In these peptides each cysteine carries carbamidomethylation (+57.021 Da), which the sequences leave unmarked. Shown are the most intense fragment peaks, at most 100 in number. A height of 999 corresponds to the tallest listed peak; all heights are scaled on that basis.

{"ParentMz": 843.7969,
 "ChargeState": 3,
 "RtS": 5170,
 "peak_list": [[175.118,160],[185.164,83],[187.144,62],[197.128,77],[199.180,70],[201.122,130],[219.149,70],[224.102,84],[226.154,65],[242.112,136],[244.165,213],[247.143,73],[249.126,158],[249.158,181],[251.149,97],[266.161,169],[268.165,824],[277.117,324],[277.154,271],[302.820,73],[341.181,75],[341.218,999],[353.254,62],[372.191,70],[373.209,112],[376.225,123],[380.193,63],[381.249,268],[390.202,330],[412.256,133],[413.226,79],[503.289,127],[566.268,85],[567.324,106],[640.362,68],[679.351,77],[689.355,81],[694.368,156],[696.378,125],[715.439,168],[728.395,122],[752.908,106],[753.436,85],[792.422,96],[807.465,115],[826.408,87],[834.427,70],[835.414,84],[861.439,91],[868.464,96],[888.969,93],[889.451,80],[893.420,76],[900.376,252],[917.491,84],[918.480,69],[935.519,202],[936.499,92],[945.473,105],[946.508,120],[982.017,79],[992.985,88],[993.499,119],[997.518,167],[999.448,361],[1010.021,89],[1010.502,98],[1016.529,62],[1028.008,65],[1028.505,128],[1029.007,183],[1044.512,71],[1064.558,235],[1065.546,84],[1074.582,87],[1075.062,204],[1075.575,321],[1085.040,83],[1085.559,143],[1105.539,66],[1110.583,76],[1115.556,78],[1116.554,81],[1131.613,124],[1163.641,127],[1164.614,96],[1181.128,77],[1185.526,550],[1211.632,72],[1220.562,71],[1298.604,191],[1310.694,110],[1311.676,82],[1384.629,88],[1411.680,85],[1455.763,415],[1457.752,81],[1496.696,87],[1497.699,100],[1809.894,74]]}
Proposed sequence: [Delta:H(2)C(2)]-AAVLWELHKPFTIEDIEVAPPK
How sure: probable, 85%
Modified residues: an acetaldehyde adduct on the N-terminus
Calculated mass: 2528.3679 Da
Share of listed intensity explained: 37%
Backbone bonds with an ion: 17 of 21
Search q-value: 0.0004
Protein match: Alcohol dehydrogenase 1 (Adh1, P00329)
Species: Mus musculus
Neutral mass: 2528.369 Da
Labelled peaks: 341.218: y3+, 268.165: b3+, 1455.763: y13+, 381.249: b4+, 244.165: y2+, 1075.062: y18++, 997.518: y9+, 412.256: y4+, 696.378: b6+, 1131.613: y19++, 728.395: y13++, 946.508: b8+, 567.324: b5+, 868.464: y8+, 792.422: y14++, 888.969: b15++, 936.499: b16-H2O++, 1010.021: b17++, 1074.582: b9+, 753.436: y7+, 566.268: internal WELH, 917.491: y16++, 982.017: y17++, 1181.128: y20++, 1110.583: y10+, 1211.632: y11+, 640.362: y6+, 226.154: y2-H2O+, 380.193: internal ELH, 353.254: a4+

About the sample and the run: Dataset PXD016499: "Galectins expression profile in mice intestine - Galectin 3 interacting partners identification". The biological material was derived from Mus musculus. The sample: strain: C57BL/6; material: jejunum enterocytes. The sample was digested using trypsin. Peptides were fragmented with HCD.